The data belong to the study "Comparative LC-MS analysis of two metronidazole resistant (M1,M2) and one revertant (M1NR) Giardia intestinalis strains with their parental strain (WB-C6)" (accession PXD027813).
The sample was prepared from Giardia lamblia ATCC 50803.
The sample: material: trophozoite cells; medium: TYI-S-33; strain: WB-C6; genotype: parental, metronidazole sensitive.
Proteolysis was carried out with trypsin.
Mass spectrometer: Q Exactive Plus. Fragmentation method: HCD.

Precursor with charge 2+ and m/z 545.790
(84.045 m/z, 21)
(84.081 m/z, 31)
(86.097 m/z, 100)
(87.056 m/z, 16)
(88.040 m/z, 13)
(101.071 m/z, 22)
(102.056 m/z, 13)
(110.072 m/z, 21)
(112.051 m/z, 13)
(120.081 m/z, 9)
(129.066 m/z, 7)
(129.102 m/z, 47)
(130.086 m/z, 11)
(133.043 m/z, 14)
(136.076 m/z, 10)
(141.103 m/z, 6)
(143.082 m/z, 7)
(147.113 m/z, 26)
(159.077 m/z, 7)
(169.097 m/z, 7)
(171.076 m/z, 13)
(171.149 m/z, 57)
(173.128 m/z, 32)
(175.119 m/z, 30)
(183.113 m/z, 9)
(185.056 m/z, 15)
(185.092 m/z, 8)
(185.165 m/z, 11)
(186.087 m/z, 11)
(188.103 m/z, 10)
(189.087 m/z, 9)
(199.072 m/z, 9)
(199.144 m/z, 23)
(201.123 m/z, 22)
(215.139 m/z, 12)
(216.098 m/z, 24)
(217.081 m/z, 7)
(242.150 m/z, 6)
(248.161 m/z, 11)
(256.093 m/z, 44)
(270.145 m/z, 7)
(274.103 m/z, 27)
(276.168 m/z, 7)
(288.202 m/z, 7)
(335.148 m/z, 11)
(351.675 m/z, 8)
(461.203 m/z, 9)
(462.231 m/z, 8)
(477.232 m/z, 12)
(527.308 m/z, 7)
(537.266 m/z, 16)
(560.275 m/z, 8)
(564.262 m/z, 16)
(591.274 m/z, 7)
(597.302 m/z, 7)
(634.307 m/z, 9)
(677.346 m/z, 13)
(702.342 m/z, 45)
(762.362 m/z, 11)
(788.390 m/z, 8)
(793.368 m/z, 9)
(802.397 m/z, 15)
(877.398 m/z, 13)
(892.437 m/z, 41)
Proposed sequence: VVSQLSGSGEK
Confidence: near certain, 99%
Modified residues: none | Matched intensity: 46% | Backbone bonds with an ion: 5 of 10 | From protein: Uncharacterized protein (GL50803_0042377, A8B390) | Position in protein: 278-288 | Measured neutral mass: 1089.565 Da
Annotated peaks: 147.113 -> y1, 477.232 -> y5, 564.262 -> y6, 677.346 -> y7, 892.437 -> y9, 199.144 -> b2, 129.102 -> y1-18, 130.086 -> y1-17, 171.149 -> a2, 256.093 -> internal SGE-18, 274.103 -> internal SGE, 84.045 -> imm(E-18), 84.081 -> imm(K-17), 86.097 -> imm(L/I), 101.071 -> imm(Q), 102.056 -> imm(E)